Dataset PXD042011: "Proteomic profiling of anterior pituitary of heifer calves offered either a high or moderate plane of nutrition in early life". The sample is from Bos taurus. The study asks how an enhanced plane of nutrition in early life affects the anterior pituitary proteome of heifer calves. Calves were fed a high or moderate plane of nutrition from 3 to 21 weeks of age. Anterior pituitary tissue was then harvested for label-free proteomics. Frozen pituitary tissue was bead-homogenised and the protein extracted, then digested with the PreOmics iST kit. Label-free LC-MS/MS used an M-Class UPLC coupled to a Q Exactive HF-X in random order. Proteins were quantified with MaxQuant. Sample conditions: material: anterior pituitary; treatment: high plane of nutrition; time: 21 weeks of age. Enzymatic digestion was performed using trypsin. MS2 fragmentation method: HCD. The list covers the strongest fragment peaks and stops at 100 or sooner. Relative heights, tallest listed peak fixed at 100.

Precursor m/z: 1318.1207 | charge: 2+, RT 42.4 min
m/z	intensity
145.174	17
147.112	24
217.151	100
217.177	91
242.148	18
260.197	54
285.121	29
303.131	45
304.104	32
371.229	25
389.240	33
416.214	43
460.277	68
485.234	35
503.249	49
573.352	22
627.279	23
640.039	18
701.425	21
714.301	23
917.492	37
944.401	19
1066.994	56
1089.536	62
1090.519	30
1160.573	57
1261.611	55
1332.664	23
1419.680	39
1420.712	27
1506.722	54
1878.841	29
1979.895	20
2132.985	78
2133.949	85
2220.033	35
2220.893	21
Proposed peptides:
1. SSQLSPGTNEQSSATAGDSEQIAELK [0.99]
Mods: none; Calculated mass: 2634.2257 Da; Mass error: +0.4 ppm; Matched intensity: 64%; Bonds covered: 16 of 25; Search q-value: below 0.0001; Neutral mass: 2634.227 Da; Stretches of unproven order: S1-Q3, P6-Q11, G17-D18, S19-E20
Peak identities:
147.112,y1
242.148,internal-QL
260.197,y2
285.121,b3-H2O
303.131,b3
371.229,y3-H2O
389.240,y3
416.214,b4
460.277,y4
485.234,b5-H2O
503.249,b5
573.352,y5
701.425,y6
917.492,y8
1066.994,y21++
1089.536,y10
1160.573,y11
1261.611,y12
1332.664,y13
1419.680,y14
1506.722,y15
2132.985,y21
2220.033,y22